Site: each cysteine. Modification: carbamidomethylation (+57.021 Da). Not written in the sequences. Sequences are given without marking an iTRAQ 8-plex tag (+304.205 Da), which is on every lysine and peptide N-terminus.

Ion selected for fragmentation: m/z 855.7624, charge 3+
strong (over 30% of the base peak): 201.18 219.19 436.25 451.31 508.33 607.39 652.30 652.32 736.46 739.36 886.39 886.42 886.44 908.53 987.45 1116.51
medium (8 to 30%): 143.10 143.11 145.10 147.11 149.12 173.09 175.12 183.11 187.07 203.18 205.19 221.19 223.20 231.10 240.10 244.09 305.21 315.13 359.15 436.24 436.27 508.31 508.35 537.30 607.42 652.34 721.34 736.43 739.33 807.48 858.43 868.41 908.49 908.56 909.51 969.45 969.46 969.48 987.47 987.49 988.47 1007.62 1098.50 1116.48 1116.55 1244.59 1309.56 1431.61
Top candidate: MTDSFTEQADQVTAEVGK
How sure: almost certain, 99%
Next best: none found
Modified residues: only the fixed ones
Elemental formula: C95[13C]14H177N27[15N]2O39S
Calculated mass: 2564.2890 Da
Share of listed intensity explained: 44%
Protein match: Dihydropteridine reductase (QDPR, A0ABI7Z0V0)
Position in protein: 54-71
Protein's organism: Felis catus
Peak identities: y2 = 508.33, y6 = 908.53, b7 = 1116.51, b1 = 436.25, b5 = 886.42, y1 = 451.31, b4 = 739.36, y3 = 607.39, b3 = 652.32, y4 = 736.46, y5 = 807.48, cleaved tag = 305.21, b8 = 1244.59, b7-H2O = 1098.50, b5-H2O = 868.41, b6-H2O = 969.46, b4-H2O = 721.34, internal TEQ = 359.15, a5 = 858.43, b6 = 987.47, b2 = 537.30, y7 = 1007.62

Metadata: The specimen is from Felis catus. The sample: time: 7 days post-infection. Proteins were subjected to digestion with trypsin. Spectra were acquired on TripleTOF 5600.